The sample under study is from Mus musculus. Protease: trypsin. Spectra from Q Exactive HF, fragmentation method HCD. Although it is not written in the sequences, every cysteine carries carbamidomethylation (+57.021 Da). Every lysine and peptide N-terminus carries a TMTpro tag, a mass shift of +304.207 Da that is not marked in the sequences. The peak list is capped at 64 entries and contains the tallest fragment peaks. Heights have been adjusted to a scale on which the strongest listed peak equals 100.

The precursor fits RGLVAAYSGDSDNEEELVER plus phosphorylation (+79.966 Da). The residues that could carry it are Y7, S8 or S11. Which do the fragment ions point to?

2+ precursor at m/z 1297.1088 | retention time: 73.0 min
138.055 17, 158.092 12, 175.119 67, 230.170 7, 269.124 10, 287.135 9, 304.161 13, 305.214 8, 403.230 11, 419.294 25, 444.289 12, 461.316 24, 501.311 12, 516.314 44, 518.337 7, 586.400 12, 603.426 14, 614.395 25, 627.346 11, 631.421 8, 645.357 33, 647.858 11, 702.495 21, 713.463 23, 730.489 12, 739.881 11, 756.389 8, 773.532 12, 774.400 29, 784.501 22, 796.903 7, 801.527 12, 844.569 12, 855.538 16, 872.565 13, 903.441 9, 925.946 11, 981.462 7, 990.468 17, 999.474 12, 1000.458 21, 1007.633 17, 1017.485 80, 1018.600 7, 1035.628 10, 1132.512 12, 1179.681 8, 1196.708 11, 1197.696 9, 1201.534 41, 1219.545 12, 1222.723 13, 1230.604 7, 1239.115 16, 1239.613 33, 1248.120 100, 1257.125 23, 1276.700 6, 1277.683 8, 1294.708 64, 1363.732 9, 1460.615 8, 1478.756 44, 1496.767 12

Answer: S11 (RGLVAAYSGDS(ph)DNEEELVER). Modification at S11 explains b10²⁺ at 647.858, b9 at 1179.681 and b10 at 1294.708; modification at S8 does not. S11 fits b10²⁺ at 647.858, b7 at 1035.628 and b10 at 1294.708; the alternative, Y7, fails to.

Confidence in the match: 0.99
Matched peaks: y1 (175.119) | y2 (304.161) | y3 (403.230) | y4 (516.314) | y5 (645.357) | y6 (774.400) | y7 (903.441) | y8 (1017.485) | y9 (1132.512) | b1 (461.316) | b2 (518.337) | b3 (631.421) | b4 (730.489) | b5 (801.527) | b6 (872.565) | b7 (1035.628) | b9 (1179.681) | b10 (1294.708) | b10²⁺ (647.858) | y1-NH3 (158.092) | y2-NH3 (287.135) | y5-H2O (627.346) | y6-H2O (756.389) | y8-H2O (999.474) | y8-NH3 (1000.458) | y10-H3PO4 (1201.534) | y13-H3PO4 (1460.615) | b2-NH3 (501.311) | b3-NH3 (614.395) | b4-NH3 (713.463) | b5-NH3 (784.501) | b6-NH3 (855.538) | b7-NH3 (1018.600) | b10-H2O (1276.700) | b10-NH3 (1277.683) | b11-H3PO4 (1363.732) | b12-H3PO4 (1478.756) | b12-H3PO4²⁺ (739.881) | b13-H3PO4²⁺ (796.903) | b15-H3PO4²⁺ (925.946) | b16-H3PO4²⁺ (990.468) | a3 (603.426) | a4 (702.495) | a5 (773.532) | a6 (844.569) | a7 (1007.633) | p-H3PO4²⁺ (1248.120) | tag ion (305.214)